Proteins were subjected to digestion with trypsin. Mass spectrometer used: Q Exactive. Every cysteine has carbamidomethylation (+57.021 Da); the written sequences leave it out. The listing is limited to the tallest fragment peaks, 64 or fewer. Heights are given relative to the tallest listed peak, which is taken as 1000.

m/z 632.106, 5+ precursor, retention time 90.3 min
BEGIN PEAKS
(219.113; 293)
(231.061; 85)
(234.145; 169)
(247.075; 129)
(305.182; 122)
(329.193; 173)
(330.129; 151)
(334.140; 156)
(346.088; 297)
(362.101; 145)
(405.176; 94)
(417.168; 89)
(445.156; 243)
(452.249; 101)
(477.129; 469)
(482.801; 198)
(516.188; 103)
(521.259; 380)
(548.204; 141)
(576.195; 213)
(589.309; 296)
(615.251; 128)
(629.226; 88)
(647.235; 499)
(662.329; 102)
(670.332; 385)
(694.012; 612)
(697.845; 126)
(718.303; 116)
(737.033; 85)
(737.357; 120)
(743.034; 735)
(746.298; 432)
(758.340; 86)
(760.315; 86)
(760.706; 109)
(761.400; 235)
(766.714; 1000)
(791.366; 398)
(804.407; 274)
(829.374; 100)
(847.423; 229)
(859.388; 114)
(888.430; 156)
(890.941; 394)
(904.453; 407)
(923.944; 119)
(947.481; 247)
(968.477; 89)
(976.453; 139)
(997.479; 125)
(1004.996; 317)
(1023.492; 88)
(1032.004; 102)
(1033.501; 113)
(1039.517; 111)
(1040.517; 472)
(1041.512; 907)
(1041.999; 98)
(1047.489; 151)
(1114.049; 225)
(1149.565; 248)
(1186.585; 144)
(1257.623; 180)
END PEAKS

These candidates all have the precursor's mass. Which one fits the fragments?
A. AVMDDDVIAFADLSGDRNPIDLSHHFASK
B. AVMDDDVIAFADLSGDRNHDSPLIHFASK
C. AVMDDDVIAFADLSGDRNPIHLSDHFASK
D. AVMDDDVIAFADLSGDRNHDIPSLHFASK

The answer is C. b and y ions matched: 22 for A, 20 for B, 24 for C and 20 for D.

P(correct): 0.99
Marked peaks: 234.145 y2, 305.182 y3, 452.249 y4, 589.309 y5, 791.366 y7, 904.453 y8, 1041.512 y9, 521.259 y9++, 761.400 y13++, 847.423 y15++, 890.941 y16++, 947.481 y17++, 1004.996 y18++, 670.332 y18+++, 1040.517 y19++, 694.012 y19+++, 1114.049 y20++, 743.034 y20+++, 1149.565 y21++, 766.714 y21+++, 804.407 y22+++, 647.235 b6, 746.298 b7, 859.388 b8, 1023.492 y9-H2O, 1032.004 y19-NH3++, 629.226 b6-H2O, 718.303 a7, 219.113 AF internal, 231.061 DD internal, 247.075 MD internal, 330.129 DDV internal, 334.140 FAD internal, 346.088 DDD internal, 362.101 MDD internal, 405.176 AFAD internal, 445.156 DDDV internal, 477.129 MDDD internal